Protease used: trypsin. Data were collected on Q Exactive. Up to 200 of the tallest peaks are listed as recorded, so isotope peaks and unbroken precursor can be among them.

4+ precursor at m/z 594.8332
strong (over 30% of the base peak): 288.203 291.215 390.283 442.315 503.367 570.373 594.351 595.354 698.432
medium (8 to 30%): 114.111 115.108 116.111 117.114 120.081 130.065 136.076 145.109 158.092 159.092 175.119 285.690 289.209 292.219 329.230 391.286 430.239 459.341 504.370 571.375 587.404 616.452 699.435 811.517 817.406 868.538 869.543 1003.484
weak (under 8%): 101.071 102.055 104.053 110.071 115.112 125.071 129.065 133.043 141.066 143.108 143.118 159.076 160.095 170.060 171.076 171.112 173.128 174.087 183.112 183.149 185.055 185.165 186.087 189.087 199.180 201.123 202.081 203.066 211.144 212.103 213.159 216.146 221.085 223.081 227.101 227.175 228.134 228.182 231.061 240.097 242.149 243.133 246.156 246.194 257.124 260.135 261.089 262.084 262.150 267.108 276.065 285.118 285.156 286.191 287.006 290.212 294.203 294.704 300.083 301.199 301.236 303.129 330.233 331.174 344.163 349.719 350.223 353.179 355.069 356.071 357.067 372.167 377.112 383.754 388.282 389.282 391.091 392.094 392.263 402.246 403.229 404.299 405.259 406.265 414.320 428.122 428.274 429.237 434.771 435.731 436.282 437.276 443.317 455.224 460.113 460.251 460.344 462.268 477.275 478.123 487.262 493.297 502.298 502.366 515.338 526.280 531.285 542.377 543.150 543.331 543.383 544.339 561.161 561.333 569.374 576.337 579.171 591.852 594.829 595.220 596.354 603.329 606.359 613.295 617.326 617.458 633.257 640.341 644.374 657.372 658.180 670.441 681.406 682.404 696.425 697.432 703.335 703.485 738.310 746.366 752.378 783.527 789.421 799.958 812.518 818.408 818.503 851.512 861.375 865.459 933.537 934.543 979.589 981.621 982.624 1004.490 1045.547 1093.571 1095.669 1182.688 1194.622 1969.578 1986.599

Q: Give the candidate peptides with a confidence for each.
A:
1) [iTRAQ4plex]-AILQQLGLNSTC[Carbamidomethyl]DDSILVK[iTRAQ4plex]: 99%

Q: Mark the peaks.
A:
- y1, 291.215
- y2, 390.283
- y3, 503.367
- b5, 698.432
- b4, 570.373
- b3, 442.315
- b7, 868.538
- b2, 329.230
- reporter ion, 117.114
- reporter ion, 115.108
- reporter ion, 114.111
- reporter ion, 116.111
- b6, 811.517
- y3 isotope, 504.370
- b5 isotope, 699.435
- b7 isotope, 869.543
- y2 isotope, 391.286
- b4 isotope, 571.375
- whole tag, 145.109
- y4, 616.452
- y1 isotope, 292.219
- y5, 703.485
- b1, 216.146
- int LV-CO, 185.165
- int LG-CO, 143.118
- b6 isotope, 812.518
- a3, 414.320
- int C[Carbamidomethyl]D, 276.065
- int C[Carbamidomethyl]DD, 391.091
- b3 isotope, 443.317
- b8, 981.621
- imm C(cam), 133.043
- imm Q, 101.071
- b9, 1095.669
- b5-NH3, 681.406
- int C[Carbamidomethyl]DDS, 478.123
- a4, 542.377
- a5, 670.441
- a2, 301.236
- y8, 1093.571
- int LQ, 242.149
- int TC[Carbamidomethyl]D, 377.112
- y7, 933.537
- int SI, 201.123
- int SI-CO, 173.128
- int QQ, 257.124
- b7-NH3, 851.512
- y4 isotope, 617.458
- int LG, 171.112
- b8 isotope, 982.624
- int LV, 213.159
- int GLN, 285.156
- int NST, 303.129
- int LN, 228.134
- int NST-H2O, 285.118
- int DS-H2O, 185.055
- int IL, 227.175
- int TC[Carbamidomethyl], 262.084
- y7 isotope, 934.543
- int NS, 202.081
- int DS, 203.066
- b2 isotope, 330.233
- y6, 818.503
- int SI-H2O, 183.112
- y9, 1194.622
- int DSIL, 429.237
- b5-NH3 isotope, 682.404
- int DD, 231.061
- int C[Carbamidomethyl]DD isotope, 392.094
- int ST, 189.087
- precursor++++, 594.829
- int IL-CO, 199.180
- int ST-H2O, 171.076
- a4 isotope, 543.383
- b10, 1182.688
- reporter ion, 115.112
- int NS-CO, 174.087